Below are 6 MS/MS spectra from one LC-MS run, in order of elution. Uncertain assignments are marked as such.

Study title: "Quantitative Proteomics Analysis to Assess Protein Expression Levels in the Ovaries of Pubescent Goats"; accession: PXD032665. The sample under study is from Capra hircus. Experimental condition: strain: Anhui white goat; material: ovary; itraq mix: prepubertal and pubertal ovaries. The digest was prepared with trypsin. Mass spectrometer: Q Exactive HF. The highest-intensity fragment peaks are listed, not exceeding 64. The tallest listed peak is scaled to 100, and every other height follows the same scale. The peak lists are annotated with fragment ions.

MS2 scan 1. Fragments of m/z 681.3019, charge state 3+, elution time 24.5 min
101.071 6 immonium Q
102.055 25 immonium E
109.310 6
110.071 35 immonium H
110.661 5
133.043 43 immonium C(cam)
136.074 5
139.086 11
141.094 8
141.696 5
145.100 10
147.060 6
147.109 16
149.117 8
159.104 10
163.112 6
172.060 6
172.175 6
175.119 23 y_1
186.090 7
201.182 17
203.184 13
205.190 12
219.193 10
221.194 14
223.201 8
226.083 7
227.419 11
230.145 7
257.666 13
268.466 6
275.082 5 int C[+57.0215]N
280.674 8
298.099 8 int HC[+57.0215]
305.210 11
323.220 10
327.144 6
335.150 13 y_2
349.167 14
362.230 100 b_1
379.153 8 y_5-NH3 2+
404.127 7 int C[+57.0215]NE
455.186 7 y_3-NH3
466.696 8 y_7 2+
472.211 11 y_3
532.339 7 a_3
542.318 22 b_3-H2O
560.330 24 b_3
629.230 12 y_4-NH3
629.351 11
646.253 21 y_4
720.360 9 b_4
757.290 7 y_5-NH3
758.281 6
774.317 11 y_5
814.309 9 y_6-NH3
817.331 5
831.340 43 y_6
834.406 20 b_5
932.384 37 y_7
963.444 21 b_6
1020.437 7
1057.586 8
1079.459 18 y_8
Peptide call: [+304.2054]-GPTC[+57.0215]NEFTGQC[+71.0371]HC[+57.0215]R 90%

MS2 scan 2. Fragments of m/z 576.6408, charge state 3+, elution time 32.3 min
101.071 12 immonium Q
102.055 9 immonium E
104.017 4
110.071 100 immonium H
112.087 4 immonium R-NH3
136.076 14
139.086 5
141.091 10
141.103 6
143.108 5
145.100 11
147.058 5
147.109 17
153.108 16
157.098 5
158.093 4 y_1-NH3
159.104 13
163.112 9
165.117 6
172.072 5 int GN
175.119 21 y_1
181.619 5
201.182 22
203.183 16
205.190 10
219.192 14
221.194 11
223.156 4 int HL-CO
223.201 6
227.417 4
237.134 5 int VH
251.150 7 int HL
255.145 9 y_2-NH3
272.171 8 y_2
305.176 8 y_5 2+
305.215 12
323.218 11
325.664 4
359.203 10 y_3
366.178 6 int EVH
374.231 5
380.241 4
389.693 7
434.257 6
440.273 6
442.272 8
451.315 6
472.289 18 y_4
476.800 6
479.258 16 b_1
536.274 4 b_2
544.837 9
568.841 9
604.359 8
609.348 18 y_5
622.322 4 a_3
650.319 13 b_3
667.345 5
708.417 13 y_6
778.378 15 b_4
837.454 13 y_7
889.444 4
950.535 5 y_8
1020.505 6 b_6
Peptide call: [+304.2054]-C[+71.0371]GNQLEVHLSPR 90%

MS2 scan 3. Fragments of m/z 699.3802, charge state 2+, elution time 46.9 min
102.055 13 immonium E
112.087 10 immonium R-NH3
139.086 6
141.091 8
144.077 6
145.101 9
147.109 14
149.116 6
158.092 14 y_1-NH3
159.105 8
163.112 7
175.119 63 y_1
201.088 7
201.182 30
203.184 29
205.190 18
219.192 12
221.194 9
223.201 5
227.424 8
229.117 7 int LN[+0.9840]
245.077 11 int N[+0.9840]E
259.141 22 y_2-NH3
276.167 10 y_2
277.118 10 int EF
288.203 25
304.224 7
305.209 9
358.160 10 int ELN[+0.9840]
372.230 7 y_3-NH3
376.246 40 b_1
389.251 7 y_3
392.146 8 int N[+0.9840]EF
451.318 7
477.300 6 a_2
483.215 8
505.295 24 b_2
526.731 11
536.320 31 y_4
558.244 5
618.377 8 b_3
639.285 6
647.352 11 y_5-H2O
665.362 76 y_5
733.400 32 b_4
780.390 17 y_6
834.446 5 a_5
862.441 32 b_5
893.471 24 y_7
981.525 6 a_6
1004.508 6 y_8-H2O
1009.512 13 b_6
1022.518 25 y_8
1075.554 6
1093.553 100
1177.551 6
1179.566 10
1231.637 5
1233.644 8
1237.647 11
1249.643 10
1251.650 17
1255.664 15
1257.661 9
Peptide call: [+304.2054]-AELN[+0.9840]EFLTR 99%

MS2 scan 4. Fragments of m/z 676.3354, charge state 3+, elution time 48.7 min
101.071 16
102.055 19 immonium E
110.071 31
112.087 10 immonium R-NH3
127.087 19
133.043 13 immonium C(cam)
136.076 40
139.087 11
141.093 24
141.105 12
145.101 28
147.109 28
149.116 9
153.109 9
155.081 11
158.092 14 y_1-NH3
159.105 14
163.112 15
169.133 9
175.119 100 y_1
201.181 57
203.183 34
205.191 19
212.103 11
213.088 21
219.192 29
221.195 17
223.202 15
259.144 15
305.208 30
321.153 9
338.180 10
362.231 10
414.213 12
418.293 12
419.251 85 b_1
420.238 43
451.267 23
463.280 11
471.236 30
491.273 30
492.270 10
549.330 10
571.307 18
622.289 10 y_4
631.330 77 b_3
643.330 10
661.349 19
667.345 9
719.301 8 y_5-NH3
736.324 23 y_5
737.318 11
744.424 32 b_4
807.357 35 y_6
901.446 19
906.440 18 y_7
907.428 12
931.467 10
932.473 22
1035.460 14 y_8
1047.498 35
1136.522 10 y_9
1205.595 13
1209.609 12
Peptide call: [+304.2054]-NPDIFTEVANC[+71.0371]C[+57.0215]IR 75%

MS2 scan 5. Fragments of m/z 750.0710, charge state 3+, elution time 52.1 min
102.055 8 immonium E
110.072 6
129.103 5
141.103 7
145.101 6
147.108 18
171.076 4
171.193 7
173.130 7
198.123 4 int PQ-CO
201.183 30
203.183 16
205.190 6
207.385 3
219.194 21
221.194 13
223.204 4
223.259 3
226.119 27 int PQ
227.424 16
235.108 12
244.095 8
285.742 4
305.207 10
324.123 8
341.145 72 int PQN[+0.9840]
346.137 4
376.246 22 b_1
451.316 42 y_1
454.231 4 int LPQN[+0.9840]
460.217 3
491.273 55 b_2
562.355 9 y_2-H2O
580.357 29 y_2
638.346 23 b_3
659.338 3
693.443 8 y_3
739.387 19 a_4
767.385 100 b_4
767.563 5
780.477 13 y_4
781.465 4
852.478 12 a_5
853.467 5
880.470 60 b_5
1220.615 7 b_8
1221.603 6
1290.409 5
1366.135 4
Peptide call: [+304.2054]-ADFELPQN[+0.9840]FTSLEK[+304.2054] 70% or [+304.2054]-ADFELPQNFTSLEK[+304.2054] via the M+1 peak 10% or [+304.2054]-ADFELPQ[+0.9840]NFTSLEK[+304.2054] 10%

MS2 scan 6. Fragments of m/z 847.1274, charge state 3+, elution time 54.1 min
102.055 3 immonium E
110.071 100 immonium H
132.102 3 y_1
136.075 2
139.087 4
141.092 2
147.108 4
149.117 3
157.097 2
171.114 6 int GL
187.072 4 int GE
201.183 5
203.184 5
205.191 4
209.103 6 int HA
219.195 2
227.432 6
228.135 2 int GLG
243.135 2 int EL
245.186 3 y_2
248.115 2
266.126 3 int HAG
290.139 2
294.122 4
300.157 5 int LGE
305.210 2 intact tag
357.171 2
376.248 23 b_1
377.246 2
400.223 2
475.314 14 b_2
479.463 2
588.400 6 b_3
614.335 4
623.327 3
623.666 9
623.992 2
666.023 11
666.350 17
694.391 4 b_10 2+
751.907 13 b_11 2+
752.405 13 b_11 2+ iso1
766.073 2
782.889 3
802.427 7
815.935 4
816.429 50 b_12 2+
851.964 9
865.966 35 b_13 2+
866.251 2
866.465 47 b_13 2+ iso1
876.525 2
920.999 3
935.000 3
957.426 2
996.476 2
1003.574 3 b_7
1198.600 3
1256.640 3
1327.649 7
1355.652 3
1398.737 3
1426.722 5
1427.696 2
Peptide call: [+304.2054]-AVLSAEQLRDDEVHAGLGELL 99%